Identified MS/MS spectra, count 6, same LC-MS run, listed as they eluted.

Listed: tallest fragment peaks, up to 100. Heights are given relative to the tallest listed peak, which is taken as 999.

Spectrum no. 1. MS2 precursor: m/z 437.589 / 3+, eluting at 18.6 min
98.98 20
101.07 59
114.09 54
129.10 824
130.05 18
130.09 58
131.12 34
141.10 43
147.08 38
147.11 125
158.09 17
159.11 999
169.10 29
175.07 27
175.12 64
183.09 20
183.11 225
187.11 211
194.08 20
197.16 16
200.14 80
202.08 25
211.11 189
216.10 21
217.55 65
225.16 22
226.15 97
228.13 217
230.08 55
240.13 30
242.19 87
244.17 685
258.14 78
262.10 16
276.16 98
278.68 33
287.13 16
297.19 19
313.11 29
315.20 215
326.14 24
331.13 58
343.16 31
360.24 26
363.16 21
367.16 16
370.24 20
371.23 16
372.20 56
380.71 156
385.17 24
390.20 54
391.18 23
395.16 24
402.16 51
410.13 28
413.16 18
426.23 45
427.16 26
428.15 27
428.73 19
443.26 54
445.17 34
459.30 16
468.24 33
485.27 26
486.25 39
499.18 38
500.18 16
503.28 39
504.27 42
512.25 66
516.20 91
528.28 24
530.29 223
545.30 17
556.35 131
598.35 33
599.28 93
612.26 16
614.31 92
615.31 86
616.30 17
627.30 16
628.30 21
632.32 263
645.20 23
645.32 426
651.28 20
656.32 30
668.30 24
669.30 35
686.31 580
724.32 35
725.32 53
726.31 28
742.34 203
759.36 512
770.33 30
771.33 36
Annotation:
ion	m/z
y1	175.12
y3	360.24
y4	459.30
y5	556.35
y5²⁺	278.68
b2	258.14
b5	528.28
y1-NH3	158.09
b2-H2O	240.13
imm. Q	101.07
Call: KEQAAQVPVKGR (90%)
Calculated mass: 1309.7466 Da; Cleavages seen: 6 of 11; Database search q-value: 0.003; Source protein: Protein PRRC2B (Prrc2b, Q7TPM1); Residues whose order the peaks leave open: K1-E2, Q3-A5, Q6-V7, K10-G11
Likely also present: LNDSQAPK [z=2] - y1 147.11, b2 228.13, y2 244.17, y3 315.20, b3 343.16, y4 443.26, y5 530.29, y6 645.32, y7 759.36

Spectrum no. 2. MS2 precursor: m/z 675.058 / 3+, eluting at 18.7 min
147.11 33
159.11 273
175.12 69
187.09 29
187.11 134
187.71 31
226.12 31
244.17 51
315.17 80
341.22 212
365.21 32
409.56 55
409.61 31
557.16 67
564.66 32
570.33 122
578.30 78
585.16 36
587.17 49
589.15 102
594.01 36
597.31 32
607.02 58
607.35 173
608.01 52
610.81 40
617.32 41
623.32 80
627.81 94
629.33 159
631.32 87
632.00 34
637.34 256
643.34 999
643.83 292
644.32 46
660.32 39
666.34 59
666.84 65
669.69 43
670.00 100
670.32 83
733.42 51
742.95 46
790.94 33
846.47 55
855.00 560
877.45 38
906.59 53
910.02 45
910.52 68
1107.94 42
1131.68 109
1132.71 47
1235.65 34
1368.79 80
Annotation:
ion	m/z
y1	147.11
y2	244.17
y3	341.22
y8	906.59
y15²⁺	855.00
y15³⁺	570.33
b2	187.11
b3	315.17
b12²⁺	643.34
y16-H2O²⁺	910.02
y16-NH3²⁺	910.52
a2	159.11
QP internal	226.12
PQSHK internal	578.30
Call: SVQPQSHKPQPARKLPPK (90%)
Calculated mass: 2022.1487 Da; Cleavages seen: 7 of 17; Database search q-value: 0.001; Source protein: La-related protein 1 (Larp1, Q6ZQ58); Residues whose order the peaks leave open: S1-V2, P4-Q10, P11-A12, R13-L15

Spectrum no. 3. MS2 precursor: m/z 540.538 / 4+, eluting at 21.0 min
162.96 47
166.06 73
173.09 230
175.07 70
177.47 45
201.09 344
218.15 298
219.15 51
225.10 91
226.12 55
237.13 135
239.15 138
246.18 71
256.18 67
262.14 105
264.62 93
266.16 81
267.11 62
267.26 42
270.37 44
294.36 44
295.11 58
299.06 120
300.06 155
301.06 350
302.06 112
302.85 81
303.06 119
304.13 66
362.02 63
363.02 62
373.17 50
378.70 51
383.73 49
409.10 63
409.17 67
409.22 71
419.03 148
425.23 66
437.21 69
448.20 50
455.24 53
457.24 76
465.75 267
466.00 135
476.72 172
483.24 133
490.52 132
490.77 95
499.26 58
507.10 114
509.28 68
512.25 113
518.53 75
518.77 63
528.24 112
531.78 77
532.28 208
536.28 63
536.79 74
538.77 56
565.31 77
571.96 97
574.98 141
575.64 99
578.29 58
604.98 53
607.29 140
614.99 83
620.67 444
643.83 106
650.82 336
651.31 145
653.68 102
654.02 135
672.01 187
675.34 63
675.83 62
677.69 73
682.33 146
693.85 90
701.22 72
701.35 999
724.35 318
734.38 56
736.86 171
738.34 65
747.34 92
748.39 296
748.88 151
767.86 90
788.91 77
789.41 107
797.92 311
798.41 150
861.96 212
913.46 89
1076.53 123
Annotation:
ion	m/z
y2	262.14
y4	532.28
y12²⁺	748.39
y12³⁺	499.26
y13²⁺	797.92
y14²⁺	861.96
y14³⁺	574.98
y15³⁺	620.67
y16³⁺	653.68
y16⁴⁺	490.52
b2	201.09
b4	437.21
b5	565.31
b12²⁺	693.85
y6-NH3²⁺	378.70
y13-H2O²⁺	788.91
y13-NH3²⁺	789.41
b13-H2O²⁺	748.88
a2	173.09
a4	409.22
p-NH3⁴⁺	536.28
y16⁴⁺ isotope	490.77
y16³⁺ isotope	654.02
Call: AEVHKVPRPENEQLRNDK (90%)
Calculated mass: 2158.1243 Da; Cleavages seen: 8 of 17; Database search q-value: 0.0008; Source protein: Protein LSM14 homolog A (Lsm14a, Q8K2F8); Residues whose order the peaks leave open: A1-E2, P7-E12, Q13-L14, R15-N16, D17-K18

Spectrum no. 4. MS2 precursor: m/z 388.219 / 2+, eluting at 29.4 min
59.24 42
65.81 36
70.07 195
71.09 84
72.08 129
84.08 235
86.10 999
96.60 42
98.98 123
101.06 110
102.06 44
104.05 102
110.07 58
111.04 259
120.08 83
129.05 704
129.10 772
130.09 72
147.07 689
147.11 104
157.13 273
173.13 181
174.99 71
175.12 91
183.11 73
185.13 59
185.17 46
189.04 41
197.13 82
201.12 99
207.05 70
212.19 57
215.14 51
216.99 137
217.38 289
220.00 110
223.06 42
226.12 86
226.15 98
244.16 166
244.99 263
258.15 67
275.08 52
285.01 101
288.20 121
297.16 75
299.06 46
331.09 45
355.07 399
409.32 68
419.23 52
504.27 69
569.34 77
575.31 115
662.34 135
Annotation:
ion	m/z
y1	175.12
y2	288.20
y4	504.27
y5	575.31
y6	662.34
b2	201.12
b2-H2O	183.11
a2	173.13
a3	244.16
imm. L/I	86.10
imm. E	102.06
Call: ISASELR (95%)
Calculated mass: 774.4236 Da; Cleavages seen: 5 of 6; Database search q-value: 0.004; Residues whose order the peaks leave open: S4-E5

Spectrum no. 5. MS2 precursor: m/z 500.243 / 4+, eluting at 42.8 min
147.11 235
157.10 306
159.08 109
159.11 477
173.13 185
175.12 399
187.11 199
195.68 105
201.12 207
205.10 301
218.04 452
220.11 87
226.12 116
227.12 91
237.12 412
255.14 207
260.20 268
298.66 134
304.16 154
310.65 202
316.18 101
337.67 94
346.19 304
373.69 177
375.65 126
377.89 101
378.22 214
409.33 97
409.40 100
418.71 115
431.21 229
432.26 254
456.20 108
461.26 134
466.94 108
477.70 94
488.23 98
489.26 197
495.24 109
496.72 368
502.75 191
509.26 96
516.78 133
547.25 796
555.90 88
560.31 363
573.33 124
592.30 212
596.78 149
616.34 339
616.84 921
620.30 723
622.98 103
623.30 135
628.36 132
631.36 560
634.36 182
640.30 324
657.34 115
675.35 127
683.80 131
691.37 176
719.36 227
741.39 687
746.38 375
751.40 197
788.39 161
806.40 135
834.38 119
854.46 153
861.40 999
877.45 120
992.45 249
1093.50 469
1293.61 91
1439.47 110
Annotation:
ion	m/z
y1	175.12
y2	304.16
y3	432.26
y4	560.31
y5²⁺	316.18
y6	746.38
y6²⁺	373.69
y7	861.40
y7²⁺	431.21
y8	992.45
y8²⁺	496.72
y9	1093.50
y9²⁺	547.25
y10²⁺	596.78
y11²⁺	640.30
y16³⁺	622.98
b5	620.30
b5²⁺	310.65
b6	719.36
b7	806.40
b7-H2O	788.39
a5	592.30
a6	691.37
VS-CO internal	159.11
VT-CO internal	173.13
VS internal	187.11
VT internal	201.12
GRFQ internal	489.26
Call: MGRFQVSVTMDDAQKER (99%)
Calculated mass: 1996.9459 Da; Cleavages seen: 13 of 16; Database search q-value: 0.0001; Source protein: Serine/threonine-protein kinase WNK1 (Wnk1, P83741); Residues whose order the peaks leave open: G2-Q5

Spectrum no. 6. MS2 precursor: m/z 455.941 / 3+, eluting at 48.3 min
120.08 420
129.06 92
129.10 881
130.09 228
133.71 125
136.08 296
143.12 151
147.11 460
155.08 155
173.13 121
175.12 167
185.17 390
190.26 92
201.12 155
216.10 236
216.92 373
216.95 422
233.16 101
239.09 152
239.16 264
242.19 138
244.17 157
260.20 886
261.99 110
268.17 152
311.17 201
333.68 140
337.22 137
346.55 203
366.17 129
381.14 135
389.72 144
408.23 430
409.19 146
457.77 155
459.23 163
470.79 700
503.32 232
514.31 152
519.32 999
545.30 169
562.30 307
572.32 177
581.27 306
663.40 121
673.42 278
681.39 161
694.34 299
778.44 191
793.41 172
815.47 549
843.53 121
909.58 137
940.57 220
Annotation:
ion	m/z
y1	147.11
y2	260.20
y4	503.32
y6	673.42
y6²⁺	337.22
y8	843.53
y9²⁺	470.79
y10²⁺	519.32
y10³⁺	346.55
b2	216.10
y1-H2O	129.10
y1-NH3	130.09
y2-H2O	242.19
b3-H2O	311.17
b6-H2O	562.30
b11-NH3²⁺	545.30
Call: QSLPPGLAVKDLK (99%)
Calculated mass: 1364.8028 Da; Cleavages seen: 8 of 12; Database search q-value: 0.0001; Source protein: Large ribosomal subunit protein eL38 (Rpl38, Q9JJI8); Residues whose order the peaks leave open: Q1-S2, G6-L7, A8-V9, K10-D11

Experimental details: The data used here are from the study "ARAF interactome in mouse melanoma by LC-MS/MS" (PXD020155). Species of origin: Mus musculus. The sample: strain: NRAS-mutated mouse melanoma cells; material: cultured melanoma cells; medium: HAM F-12 with 10% fetal bovine serum; extract: anti-ARAF immunoprecipitation, on-bead tryptic digest. Protease: trypsin. Instrument: Q Exactive HF-X, HCD.